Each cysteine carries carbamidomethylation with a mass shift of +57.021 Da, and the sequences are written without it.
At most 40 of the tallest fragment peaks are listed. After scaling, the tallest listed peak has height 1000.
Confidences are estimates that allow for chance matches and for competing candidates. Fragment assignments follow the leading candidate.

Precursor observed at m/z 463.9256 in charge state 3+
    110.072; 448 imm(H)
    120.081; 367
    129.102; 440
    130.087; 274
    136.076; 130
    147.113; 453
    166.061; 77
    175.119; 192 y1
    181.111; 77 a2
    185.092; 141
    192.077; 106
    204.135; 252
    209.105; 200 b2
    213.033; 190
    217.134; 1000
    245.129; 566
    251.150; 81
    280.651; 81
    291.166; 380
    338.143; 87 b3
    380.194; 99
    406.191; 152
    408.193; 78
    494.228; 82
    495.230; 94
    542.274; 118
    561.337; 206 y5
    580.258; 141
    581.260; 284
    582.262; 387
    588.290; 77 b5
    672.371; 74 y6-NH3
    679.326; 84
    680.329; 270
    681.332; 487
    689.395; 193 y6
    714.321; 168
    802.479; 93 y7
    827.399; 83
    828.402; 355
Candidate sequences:
1. AHELHLQATTLR, very strong
Precursor mass error: +1.8 ppm; Intensity explained: 18%; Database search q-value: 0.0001; Order not shown by the fragments: A1-H2, L4-H5, A8-L11

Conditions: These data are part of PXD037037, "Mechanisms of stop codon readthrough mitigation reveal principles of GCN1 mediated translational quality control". The study covers Caenorhabditis elegans and Homo sapiens. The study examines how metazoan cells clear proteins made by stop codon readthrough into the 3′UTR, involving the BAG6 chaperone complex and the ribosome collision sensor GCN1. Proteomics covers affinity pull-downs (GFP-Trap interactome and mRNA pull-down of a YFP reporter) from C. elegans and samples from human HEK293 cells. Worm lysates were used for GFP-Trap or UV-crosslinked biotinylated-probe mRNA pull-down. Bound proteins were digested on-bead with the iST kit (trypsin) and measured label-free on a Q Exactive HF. The protein sample was treated with trypsin for digestion. The instrument in this experiment was Q Exactive HF; ions were fragmented by HCD.